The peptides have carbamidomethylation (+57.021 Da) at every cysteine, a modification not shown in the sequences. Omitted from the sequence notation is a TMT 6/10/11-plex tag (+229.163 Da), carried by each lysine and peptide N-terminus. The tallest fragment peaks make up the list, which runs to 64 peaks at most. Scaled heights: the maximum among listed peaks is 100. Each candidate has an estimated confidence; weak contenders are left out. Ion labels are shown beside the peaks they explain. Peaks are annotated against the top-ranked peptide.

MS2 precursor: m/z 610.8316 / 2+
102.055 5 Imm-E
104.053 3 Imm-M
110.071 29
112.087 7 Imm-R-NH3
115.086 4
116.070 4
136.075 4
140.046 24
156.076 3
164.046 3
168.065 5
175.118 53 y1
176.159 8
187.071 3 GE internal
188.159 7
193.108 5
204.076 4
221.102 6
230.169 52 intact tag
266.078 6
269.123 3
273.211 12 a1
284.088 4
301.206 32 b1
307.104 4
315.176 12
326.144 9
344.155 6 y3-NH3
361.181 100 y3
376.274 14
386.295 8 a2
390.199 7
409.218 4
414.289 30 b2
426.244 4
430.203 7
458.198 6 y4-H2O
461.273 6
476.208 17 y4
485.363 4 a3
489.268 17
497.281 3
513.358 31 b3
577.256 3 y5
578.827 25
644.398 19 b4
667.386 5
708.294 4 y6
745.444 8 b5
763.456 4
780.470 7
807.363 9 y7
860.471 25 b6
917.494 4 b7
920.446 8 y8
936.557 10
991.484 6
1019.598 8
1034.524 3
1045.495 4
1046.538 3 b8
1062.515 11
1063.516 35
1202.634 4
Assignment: AIVMTDGER
Assignment confidence: 0.99
Alternative assignments: none
Elemental formula: C48[13C]4H90N13[15N]O17S | Explained intensity: 58% | Precursor neutral mass: 1219.649 Da

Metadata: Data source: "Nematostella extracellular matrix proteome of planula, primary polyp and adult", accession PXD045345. Taxonomy: Nematostella vectensis. Conditions of this sample: material: decellularized mesoglea (extracellular matrix). The peptides come from proteins digested with trypsin. Spectra were acquired on Q Exactive.